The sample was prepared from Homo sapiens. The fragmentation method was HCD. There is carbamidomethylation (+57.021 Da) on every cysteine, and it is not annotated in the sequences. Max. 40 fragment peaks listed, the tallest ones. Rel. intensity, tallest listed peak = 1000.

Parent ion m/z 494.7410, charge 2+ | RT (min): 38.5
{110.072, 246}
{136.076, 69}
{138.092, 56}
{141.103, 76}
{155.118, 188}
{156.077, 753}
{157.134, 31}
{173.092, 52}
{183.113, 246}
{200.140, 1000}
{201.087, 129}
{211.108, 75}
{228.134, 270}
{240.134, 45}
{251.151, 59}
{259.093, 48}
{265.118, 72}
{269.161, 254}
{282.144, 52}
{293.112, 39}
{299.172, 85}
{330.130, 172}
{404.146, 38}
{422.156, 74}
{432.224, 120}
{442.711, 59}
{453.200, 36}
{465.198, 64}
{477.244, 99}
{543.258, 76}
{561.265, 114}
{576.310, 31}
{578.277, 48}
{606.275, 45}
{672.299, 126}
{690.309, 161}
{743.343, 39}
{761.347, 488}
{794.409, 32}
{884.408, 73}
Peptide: NLAEEYLH
Estimated confidence: near certain, 99%
Calculated monoisotopic mass: 987.4662 Da; Precursor error: +1.3 ppm; Matched intensity: 80%; Bonds covered: 6 of 7; Protein: Translin-associated factor X-interacting protein 1 (TSNAXIP1, Q2TAA8); Protein positions: 179-186; Neutral mass: 987.467 Da; Stretches of unproven order: N1-L2
Matched peaks: 156.077 = y1, 269.161 = y2, 432.224 = y3, 561.265 = y4, 690.309 = y5, 761.347 = y6, 228.134 = b2, 299.172 = b3, 251.151 = y2-H2O, 543.258 = y4-H2O, 672.299 = y5-H2O, 743.343 = y6-H2O, 211.108 = b2-NH3, 282.144 = b3-NH3, 200.140 = a2, 173.092 = AE-CO internal, 201.087 = AE internal, 259.093 = EE internal, 265.118 = EY-CO internal, 293.112 = EY internal, 330.130 = AEE internal, 404.146 = EEY-H2O internal, 422.156 = EEY internal, 110.072 = immonium H, 136.076 = immonium Y